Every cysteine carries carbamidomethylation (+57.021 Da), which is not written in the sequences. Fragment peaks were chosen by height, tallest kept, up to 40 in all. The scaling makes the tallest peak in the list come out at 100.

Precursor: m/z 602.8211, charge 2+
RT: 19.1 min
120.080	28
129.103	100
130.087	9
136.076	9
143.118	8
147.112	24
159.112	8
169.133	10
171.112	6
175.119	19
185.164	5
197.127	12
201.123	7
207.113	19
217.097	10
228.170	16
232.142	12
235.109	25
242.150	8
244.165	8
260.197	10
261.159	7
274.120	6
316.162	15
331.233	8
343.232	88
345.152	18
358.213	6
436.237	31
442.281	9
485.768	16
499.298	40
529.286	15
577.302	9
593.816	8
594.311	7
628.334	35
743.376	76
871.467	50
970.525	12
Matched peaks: y1 = 175.119 | y2 = 232.142 | y4 = 442.281 | y5 = 499.298 | y6 = 628.334 | y7 = 743.376 | y8 = 871.467 | y8++ = 436.237 | y9 = 970.525 | y9++ = 485.768 | y10++ = 529.286 | b2 = 235.109 | b5 = 577.302 | b2-H2O = 217.097 | b3-H2O = 316.162 | a2 = 207.113 | prec-H2O++ = 593.816 | prec-NH3++ = 594.311 | int(IG-CO) = 143.118 | int(IG) = 171.112 | int(VK) = 228.170 | F immonium = 120.080
Best candidate: FSVKDEGPIGR (prob. 0.99)
Theoretical neutral mass: 1203.6248 Da
Precursor error: +2.4 ppm
Explained intensity: 57%
Cleavages seen: 9 of 10
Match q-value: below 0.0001
Residues the ladder does not order: P8-I9

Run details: The sample comes from Arabidopsis thaliana. The study asks how heat stress changes the nuclear proteome of Arabidopsis seedlings. Nuclei were isolated from 15-day-old Col-0 seedlings at 22 °C, after 37 °C for 4 h or 24 h, and after 24 h recovery at 22 °C, with three biological replicates each, and analysed by label-free quantification. Percoll-gradient nuclei isolation from seedlings; nuclear proteins stacked in SDS-PAGE gel, in-gel trypsin digestion; nanoAcquity nanoLC coupled to Q Exactive Plus, data-dependent acquisition, label-free XIC quantification (Proline). Proteins were subjected to digestion with trypsin. Acquisition was done on Q Exactive Plus.